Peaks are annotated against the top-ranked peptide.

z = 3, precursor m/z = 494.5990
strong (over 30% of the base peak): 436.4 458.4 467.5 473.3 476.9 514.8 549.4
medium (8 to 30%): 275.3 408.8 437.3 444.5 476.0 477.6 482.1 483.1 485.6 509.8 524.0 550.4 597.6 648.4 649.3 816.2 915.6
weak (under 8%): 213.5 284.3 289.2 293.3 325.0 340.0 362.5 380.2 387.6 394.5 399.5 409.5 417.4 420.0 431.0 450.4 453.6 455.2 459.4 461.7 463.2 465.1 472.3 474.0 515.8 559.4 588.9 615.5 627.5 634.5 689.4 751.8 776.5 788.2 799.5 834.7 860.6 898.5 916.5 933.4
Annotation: y4^2+ at 275.3 | y2 at 289.2 | b7-H2O^2+ or y7-NH3^2+ at 408.8 | y3 at 436.4 | y3 13C at 437.3 | b8-H2O^2+ at 458.4 | b8^2+ at 467.5 | y8^2+ at 482.1 | b9-H2O^2+ at 514.8 | b9^2+ at 524.0 | y4 at 549.4 | y4 13C at 550.4 | b10^2+ at 597.6 | y5 at 648.4 | y6 at 776.5 | b8-H2O at 915.6 | b8 at 933.4
Call: EKVYEGQVLFNR, 99%
Precursor mass error: +5.2 ppm
Intensity explained: 53%
Cleavages seen: 6 of 11
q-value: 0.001
From protein: Inosine-5'-monophosphate dehydrogenase (P50098)
Position in protein: 475-486

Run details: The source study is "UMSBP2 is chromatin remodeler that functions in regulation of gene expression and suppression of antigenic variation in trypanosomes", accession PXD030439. Sample organism: Trypanosoma brucei. Sample details: material: cell lysate; treatment: affinity pull-down with TbUMSBP2 bait; extract: high-salt eluate, SDS-PAGE gel band, tryptic digest. The proteins were cleaved with trypsin. How were the spectra acquired? On LTQ Orbitrap, using CID. Low-resolution MS/MS; allow 0.5 m/z on fragment masses.